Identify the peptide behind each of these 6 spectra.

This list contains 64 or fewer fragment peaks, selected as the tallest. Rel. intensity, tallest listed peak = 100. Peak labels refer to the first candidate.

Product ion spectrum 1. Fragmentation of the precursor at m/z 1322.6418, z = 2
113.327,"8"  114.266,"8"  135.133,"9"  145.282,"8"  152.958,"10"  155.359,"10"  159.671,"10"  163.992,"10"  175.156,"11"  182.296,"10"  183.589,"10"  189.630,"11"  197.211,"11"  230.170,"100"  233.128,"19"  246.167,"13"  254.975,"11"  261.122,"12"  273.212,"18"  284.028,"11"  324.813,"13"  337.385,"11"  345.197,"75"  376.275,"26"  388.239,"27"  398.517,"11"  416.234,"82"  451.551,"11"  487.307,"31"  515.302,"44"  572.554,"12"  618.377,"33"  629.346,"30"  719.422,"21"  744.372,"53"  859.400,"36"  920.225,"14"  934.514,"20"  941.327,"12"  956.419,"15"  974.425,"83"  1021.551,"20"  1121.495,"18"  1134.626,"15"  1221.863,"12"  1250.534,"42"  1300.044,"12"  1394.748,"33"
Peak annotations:
y1+ 376.28
y3+ 618.38
y4+ 719.42
y6+ 934.51
y7+ 1021.55
y8+ 1134.63
y10+ 1394.75
b1+ 345.20
b2+ 416.23
b3+ 515.30
b4+ 629.35
b5+ 744.37
b6+ 859.40
b7+ 974.43
b8+ 1121.50
b9+ 1250.53
b7-H2O+ 956.42
a2+ 388.24
a3+ 487.31
internal-PY-CO 233.13
internal-PY 261.12
whole tag 230.17
Sequence: (+229.16)-DAVNDDDFEPYLSSQTNQK(+229.16)
Estimated confidence: almost certain, 99%
Molecular formula: C108[13C]8H176N26[15N]2O42
Backbone bonds with an ion: 15 of 18
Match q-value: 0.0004
Taxon: Mus musculus
Order not shown by the fragments: P10-Y11, S14-Q15, N17-Q18

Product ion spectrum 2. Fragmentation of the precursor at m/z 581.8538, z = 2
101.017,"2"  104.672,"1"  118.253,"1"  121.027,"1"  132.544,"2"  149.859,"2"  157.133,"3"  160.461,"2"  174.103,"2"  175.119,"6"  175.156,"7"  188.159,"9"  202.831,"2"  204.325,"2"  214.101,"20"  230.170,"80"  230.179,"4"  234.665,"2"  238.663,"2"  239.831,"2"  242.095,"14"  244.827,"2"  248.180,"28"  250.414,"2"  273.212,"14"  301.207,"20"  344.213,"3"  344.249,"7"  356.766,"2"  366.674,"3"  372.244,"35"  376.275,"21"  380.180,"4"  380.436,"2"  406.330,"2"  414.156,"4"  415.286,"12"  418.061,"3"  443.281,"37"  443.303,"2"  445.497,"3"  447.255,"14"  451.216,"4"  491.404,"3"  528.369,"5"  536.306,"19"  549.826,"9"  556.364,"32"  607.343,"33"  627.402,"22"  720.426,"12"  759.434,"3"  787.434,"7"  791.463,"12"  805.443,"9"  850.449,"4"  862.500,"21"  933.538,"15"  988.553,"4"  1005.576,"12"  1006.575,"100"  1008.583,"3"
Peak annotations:
y1+ 376.28
y2+ 536.31
y3+ 607.34
y4+ 720.43
y5+ 791.46
y6+ 862.50
b1+ 301.21
b2+ 372.24
b3+ 443.28
b4+ 556.36
b5+ 627.40
b6+ 787.43
a1+ 273.21
a2+ 344.25
a3+ 415.29
a4+ 528.37
a6+ 759.43
whole tag 230.17
Sequence: (+229.16)-AAALAC(+57.02)K(+229.16)
Estimated confidence: almost certain, 99%
Molecular formula: C45[13C]8H93N11[15N]2O13S
Backbone bonds with an ion: 6 of 6
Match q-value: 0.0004
Order not shown by the fragments: none

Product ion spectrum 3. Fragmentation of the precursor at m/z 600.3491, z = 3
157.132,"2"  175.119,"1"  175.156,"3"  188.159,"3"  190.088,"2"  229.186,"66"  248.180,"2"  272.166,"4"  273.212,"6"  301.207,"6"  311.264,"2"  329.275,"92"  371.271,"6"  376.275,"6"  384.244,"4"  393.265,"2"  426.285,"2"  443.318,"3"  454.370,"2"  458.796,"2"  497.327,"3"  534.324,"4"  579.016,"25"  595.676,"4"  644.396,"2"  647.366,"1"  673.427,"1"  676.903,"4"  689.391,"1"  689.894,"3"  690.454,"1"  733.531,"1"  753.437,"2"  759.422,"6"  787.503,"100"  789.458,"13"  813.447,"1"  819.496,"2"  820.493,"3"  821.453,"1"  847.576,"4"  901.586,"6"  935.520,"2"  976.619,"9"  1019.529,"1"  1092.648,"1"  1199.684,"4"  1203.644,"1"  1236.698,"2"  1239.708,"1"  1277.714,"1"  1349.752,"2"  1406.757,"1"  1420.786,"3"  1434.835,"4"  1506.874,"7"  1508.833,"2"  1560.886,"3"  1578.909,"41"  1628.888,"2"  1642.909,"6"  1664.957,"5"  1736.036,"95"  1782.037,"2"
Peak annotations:
y1+ 376.28
y2+ 733.53
y3+ 847.58
y4+ 976.62
b1+ 301.21
y8-CH4SO+ 1434.84
b2-CH4SO+ 384.24
b3-CH4SO+ 497.33
b4-CH4SO+ 644.40
b5-CH4SO+ 759.42
a1+ 273.21
precursor-CH4SO+++ 579.02
Sequence: (+229.16)-AM(+15.99)LFDENK(+229.16)K(+229.16)
Estimated confidence: highly likely, 90%
Molecular formula: C72[13C]12H138N15[15N]3O22S
Backbone bonds with an ion: 5 of 8
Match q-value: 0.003
Taxon: Mus musculus
Order not shown by the fragments: M2-D5

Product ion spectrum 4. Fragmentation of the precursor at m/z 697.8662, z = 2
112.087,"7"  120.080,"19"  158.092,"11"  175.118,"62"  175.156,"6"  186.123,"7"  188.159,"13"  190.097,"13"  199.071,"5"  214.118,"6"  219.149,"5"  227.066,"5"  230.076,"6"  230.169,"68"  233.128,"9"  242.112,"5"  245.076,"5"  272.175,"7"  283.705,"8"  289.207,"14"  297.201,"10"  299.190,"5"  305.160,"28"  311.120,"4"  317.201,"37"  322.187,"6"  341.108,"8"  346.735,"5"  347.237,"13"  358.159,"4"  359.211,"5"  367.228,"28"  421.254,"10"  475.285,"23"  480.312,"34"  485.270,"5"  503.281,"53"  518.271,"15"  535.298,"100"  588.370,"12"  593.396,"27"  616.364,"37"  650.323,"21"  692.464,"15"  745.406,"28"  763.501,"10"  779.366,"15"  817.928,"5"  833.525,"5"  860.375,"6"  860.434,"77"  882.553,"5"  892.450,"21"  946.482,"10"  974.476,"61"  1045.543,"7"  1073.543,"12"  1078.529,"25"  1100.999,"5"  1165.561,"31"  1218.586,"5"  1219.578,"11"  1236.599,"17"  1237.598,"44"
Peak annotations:
y1+ 175.12
y2+ 322.19
y3+ 421.25
y4+ 535.30
y5+ 650.32
y6+ 779.37
y7+ 892.45
y8+ 1078.53
b1+ 317.20
b2+ 503.28
b3+ 616.36
b4+ 745.41
b5+ 860.43
b6+ 974.48
b7+ 1073.54
y1-NH3+ 158.09
y2-NH3+ 305.16
y4-NH3+ 518.27
b2-H2O+ 485.27
a1+ 289.21
a2+ 475.29
a3+ 588.37
a6+ 946.48
a7+ 1045.54
internal-NV-CO 186.12
internal-NV 214.12
internal-ED-H2O 227.07
internal-DN 230.08
internal-ED 245.08
internal-IED 358.16
imm(R-NH3) 112.09
imm(F) 120.08
whole tag 230.17
Sequence: (+229.16)-SWIEDNVFR
Estimated confidence: almost certain, 99%
Molecular formula: C61[13C]4H96N15[15N]O18
Backbone bonds with an ion: 8 of 8
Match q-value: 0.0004
Taxon: Mus musculus
Order not shown by the fragments: none

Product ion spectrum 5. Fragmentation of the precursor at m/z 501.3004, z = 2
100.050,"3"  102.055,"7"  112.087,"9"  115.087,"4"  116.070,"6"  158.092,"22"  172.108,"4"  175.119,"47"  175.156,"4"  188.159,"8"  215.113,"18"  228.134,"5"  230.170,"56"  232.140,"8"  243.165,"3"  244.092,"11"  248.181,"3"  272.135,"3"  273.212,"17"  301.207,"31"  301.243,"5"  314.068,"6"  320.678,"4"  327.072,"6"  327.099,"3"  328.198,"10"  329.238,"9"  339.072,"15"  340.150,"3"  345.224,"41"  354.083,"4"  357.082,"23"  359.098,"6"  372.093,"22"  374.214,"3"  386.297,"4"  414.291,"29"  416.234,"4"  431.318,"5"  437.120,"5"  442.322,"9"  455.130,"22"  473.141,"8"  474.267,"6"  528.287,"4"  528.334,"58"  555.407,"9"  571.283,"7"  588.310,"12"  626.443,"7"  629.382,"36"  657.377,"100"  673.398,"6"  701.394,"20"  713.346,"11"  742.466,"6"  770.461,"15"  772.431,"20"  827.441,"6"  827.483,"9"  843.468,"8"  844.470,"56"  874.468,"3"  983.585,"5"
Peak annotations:
y1+ 175.12
y2+ 232.14
y3+ 345.22
y4+ 474.27
y5+ 588.31
y6+ 701.39
b1+ 301.21
b2+ 414.29
b3+ 528.33
b4+ 657.38
b5+ 770.46
b6+ 827.48
y1-NH3+ 158.09
y2-NH3+ 215.11
y3-NH3+ 328.20
y5-NH3+ 571.28
a1+ 273.21
a2+ 386.30
a4+ 629.38
a5+ 742.47
internal-LN 228.13
internal-NE 244.09
imm(E) 102.06
imm(R-NH3) 112.09
whole tag 230.17
Sequence: (+229.16)-ALNELGR
Estimated confidence: almost certain, 99%
Molecular formula: C40[13C]4H77N12[15N]O13
Backbone bonds with an ion: 6 of 6
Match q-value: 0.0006
Order not shown by the fragments: none

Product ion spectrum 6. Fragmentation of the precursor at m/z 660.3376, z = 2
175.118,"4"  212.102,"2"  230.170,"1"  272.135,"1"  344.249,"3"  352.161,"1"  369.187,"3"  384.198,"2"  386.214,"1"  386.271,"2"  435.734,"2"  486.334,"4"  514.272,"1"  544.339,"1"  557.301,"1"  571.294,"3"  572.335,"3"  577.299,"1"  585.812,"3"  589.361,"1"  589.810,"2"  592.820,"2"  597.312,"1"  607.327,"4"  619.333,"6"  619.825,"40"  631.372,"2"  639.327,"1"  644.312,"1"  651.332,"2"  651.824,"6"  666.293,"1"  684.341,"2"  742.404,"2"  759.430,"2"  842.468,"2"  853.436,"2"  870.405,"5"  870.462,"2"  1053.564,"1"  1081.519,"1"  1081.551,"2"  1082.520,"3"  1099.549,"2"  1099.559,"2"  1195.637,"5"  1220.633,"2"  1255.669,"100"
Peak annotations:
y1+ 175.12
y3+ 386.21
y4+ 514.27
b1+ 386.27
b3+ 572.34
y2-NH3+ 272.14
y3-NH3+ 369.19
y5-CH4SO+ 597.31
y6-CH4SO+ 684.34
y8-CH4SO+ 870.41
b5-CH4SO+ 742.40
b6-CH4SO+ 870.46
b8-CH4SO+ 1081.55
a3+ 544.34
precursor-H2O++ 651.33
precursor-NH3++ 651.82
whole tag 230.17
Sequence: (+229.16)-RGESM(+15.99)QPNR
Estimated confidence: highly likely, 90%
Molecular formula: C49[13C]4H91N18[15N]O18S
Backbone bonds with an ion: 5 of 8
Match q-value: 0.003
Taxon: Mus musculus
Order not shown by the fragments: G2-E3, S4-M5, P7-N8

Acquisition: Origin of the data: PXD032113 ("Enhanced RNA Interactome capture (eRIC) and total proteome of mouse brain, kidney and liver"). Sample from Mus musculus. Proteolysis: trypsin. Instrument: Orbitrap Fusion Lumos.